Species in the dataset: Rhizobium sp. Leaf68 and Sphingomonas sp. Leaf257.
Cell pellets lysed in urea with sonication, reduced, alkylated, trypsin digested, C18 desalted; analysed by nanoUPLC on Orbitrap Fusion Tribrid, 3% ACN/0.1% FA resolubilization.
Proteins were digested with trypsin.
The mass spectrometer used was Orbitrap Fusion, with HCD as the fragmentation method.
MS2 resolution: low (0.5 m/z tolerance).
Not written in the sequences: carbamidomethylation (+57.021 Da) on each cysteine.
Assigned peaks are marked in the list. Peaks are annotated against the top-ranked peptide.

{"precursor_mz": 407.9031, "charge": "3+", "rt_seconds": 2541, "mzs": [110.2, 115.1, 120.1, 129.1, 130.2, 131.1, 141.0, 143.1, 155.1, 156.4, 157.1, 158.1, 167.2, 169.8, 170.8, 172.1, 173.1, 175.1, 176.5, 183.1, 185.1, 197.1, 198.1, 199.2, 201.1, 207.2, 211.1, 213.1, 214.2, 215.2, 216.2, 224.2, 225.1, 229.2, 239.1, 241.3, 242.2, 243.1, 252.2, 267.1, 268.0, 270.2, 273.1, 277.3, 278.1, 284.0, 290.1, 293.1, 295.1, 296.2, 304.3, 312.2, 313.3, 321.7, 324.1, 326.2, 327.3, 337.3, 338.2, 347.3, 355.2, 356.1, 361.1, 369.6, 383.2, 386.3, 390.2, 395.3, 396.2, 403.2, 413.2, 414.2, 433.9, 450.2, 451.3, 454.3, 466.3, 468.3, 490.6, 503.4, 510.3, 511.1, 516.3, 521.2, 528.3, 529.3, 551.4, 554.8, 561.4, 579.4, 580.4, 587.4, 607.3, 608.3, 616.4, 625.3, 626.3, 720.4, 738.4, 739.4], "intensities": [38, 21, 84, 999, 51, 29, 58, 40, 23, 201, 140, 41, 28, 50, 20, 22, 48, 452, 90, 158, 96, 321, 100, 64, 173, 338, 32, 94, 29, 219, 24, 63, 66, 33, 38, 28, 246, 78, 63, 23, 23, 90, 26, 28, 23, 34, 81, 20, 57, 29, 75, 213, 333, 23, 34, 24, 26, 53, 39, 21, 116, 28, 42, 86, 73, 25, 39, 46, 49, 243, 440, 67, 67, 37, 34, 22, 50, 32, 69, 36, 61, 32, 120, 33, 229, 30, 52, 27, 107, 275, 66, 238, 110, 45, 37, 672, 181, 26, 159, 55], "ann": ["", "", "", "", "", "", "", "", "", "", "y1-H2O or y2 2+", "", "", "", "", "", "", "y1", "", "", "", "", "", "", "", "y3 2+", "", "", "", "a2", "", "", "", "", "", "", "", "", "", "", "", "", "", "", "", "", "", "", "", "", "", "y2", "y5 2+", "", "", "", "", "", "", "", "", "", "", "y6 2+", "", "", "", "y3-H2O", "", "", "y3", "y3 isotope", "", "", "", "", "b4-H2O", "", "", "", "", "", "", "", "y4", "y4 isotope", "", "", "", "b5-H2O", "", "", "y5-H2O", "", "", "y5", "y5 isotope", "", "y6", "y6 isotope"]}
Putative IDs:
#1 ELLKLPDTHR, probability 99%
Modified residues: none; Formula: C54H92N16O16; Calculated monoisotopic mass: 1220.6877 Da; Error: -0.2 ppm; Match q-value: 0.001; Observed mass: 1220.687 Da